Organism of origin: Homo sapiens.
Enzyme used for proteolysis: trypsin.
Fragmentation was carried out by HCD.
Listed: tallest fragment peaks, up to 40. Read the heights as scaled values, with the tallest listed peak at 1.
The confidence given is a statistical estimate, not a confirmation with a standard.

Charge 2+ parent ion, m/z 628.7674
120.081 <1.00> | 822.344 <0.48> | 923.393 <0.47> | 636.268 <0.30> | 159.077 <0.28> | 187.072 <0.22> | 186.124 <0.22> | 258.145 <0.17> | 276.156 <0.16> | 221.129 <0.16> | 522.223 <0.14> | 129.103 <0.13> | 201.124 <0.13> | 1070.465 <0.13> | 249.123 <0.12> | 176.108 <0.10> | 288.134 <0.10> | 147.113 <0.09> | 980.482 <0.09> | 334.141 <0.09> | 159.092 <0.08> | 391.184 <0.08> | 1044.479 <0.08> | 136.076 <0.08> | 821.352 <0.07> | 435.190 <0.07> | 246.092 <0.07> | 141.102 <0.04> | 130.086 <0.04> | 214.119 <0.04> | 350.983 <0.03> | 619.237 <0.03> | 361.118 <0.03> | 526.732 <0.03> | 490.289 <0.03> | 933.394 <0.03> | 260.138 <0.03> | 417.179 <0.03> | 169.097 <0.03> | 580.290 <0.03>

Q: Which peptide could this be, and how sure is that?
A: DAFTWNMN(deam)EK [0.99]

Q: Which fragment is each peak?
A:
120.081 imm. F
129.103 y(1)-18
130.086 y(1)-17
147.113 y(1)
159.077 a(2)
159.092 imm. W
187.072 b(2)
221.129 int. FT-28
246.092 int. NM
249.123 int. FT
258.145 y(2)-18
260.138 int. TW-28
276.156 y(2)
288.134 int. TW
334.141 b(3)
361.118 int. NMN(deam)
391.184 y(3)
417.179 b(4)-18
435.190 b(4)
522.223 y(4)
526.732 y(8)-18^2
619.237 y(5)-17
636.268 y(5)
822.344 y(6)
923.393 y(7)
1070.465 y(8)

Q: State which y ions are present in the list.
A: y1, y2, y3, y4, y5, y6, y7 and y8.

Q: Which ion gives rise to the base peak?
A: m/z 120.081 is assigned as imm. F, that is, the immonium ion of phenylalanine.

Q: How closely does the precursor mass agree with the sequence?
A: Error +1.8 ppm vs. calculated m/z 628.7662.